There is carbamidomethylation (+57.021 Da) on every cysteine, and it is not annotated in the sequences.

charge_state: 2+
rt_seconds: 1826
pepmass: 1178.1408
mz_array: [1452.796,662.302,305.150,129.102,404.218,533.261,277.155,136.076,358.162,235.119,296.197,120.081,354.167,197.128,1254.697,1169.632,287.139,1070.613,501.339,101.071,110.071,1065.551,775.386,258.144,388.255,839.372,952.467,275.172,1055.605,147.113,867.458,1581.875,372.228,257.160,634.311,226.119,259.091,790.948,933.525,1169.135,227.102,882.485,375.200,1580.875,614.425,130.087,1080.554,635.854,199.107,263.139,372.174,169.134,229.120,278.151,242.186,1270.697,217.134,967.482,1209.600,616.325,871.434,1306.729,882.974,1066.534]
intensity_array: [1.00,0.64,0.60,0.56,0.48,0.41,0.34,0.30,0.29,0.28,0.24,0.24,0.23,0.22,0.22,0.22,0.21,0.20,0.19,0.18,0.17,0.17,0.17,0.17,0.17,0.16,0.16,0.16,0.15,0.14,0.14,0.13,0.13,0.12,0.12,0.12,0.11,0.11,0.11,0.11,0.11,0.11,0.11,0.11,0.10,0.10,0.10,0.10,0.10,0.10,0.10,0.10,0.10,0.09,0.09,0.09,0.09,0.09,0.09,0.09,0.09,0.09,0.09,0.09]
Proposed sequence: [Acetyl]-VYVEELKPTPEGDLEILLQK
Estimated confidence: high
Modified residues: acetylation on the N-terminus
Formula: C108H175N23O35
Theoretical neutral mass: 2354.2621 Da
Precursor neutral mass: 2354.267 Da
Residues the ladder does not order: V1-Y2, P8-T9, P10-E15
Annotated peaks: 101.071 imm(Q) | 129.102 y1-H2O | 130.087 y1-NH3 | 136.076 imm(Y) | 147.113 y1 | 199.107 int PT | 227.102 int PE | 229.120 int VE | 242.186 int LK | 257.160 y2-H2O | 258.144 y2-NH3 | 259.091 int EE | 263.139 int YV | 275.172 y2 | 277.155 a2 | 287.139 b2-H2O | 305.150 b2 | 354.167 int EEL-H2O | 358.162 int VEE | 372.174 int EEL | 388.255 y3 | 404.218 b3 | 501.339 y4 | 533.261 b4 | 614.425 y5 | 634.311 a5 | 662.302 b5 | 775.386 b6 | 790.948 y14(2+) | 871.434 b15(2+) | 1169.135 precursor-H2O(2+) | 1169.632 precursor-NH3(2+) | 1254.697 y11 | 1452.796 y13 | 1580.875 y14 | 1581.875 y14 M+1

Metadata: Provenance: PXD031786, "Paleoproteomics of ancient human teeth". The sample derives from Homo sapiens. Experimental condition: material: ancient tooth. Digested with trypsin. MS/MS acquired on Orbitrap Exploris 480.